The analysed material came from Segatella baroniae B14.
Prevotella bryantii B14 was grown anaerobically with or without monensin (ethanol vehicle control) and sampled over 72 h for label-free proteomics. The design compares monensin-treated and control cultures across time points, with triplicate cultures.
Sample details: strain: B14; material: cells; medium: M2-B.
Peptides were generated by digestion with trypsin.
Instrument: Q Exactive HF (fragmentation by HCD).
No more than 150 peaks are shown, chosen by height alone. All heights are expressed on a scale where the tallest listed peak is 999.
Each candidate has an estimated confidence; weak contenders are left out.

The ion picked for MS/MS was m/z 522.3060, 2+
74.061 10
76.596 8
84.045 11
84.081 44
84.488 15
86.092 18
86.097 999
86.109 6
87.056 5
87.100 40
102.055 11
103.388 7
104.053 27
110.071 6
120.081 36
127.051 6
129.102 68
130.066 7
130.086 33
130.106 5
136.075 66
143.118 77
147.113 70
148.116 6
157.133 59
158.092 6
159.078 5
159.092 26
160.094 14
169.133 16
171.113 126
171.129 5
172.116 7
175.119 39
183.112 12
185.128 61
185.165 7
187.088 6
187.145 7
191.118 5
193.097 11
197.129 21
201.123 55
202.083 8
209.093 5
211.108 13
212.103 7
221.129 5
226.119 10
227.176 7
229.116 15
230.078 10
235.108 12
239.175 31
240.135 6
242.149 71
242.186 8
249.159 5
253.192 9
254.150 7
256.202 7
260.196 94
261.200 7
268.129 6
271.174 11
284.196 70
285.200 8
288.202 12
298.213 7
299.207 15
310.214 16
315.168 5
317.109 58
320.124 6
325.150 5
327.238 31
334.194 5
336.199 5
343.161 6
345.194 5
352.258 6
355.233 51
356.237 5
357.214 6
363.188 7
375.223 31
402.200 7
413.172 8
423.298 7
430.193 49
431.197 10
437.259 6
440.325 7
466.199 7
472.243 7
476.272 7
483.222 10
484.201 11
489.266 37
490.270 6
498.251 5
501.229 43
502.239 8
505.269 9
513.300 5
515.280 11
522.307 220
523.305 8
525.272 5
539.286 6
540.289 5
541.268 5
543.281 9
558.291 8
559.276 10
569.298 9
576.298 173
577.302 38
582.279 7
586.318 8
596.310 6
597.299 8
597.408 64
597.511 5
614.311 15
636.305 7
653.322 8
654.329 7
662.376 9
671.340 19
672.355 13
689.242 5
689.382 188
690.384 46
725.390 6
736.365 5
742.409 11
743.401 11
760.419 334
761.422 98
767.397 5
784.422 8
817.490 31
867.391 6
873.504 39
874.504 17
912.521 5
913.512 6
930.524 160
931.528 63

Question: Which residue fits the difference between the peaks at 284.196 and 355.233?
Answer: A gap of 71.037 fits alanine (A), residue mass 71.037.

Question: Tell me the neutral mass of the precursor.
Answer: 1042.597 Da, calculated as (m/z − 1.00728) × 2.

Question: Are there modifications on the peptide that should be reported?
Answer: Modifications to report: none.

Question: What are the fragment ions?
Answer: imm. K-17 at 84.081, imm. L/I at 86.097, imm. N at 87.056, imm. L/I 13C at 87.100, y1-18 at 129.102, y1-17 at 130.086, y1-18 13C at 130.106, a2 at 143.118, y1 at 147.113, y1 13C at 148.116, int IA-28 at 157.133, b2 at 171.113, b2 13C at 172.116, int LS-18 at 183.112, int IA at 185.128, int LS at 201.123, int SN at 202.083, int DL at 229.116, int ND at 230.078, int GIA at 242.149, y2-18 at 242.186, a3 at 256.202, y2 at 260.196, y2 13C at 261.200, b3 at 284.196, b3 13C at 285.200, int IAL at 298.213, int LSN at 315.168, int SND at 317.109, a4 at 327.238, int NDL at 343.161, y6^2 at 345.194, b4 at 355.233, b4 13C at 356.237, y3-18 at 357.214, y3 at 375.223, int LSND at 430.193, int LSND 13C at 431.197, y8^2 at 437.259, y4-17 at 472.243, y4 at 489.266, y4 13C at 490.270, parent-18^2 at 513.300, parent^2 at 522.307, y5-18 at 558.291, y5-17 at 559.276, y5 at 576.298, y5 13C at 577.302, y6-17 at 672.355, y6 at 689.382, y6 13C at 690.384, y7-18 at 742.409, y7 at 760.419, y7 13C at 761.422, b8-17 at 767.397, b8 at 784.422, y8 at 873.504, y8 13C at 874.504, y9-18 at 912.521, y9 at 930.524, y9 13C at 931.528

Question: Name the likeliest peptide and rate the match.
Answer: IGIALSNDLK, secure

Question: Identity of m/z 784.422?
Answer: The peak at m/z 784.422 comes from b8, that is, the first 8 residues (IGIALSND), charge 1+.

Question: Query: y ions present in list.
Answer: y1, y2, y3, y4, y5, y6, y7, y8 and y9.

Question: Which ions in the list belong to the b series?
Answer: b2, b3, b4 and b8.

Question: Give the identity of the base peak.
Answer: The ion imm. L/I accounts for m/z 86.097: the immonium ion of leucine or isoleucine.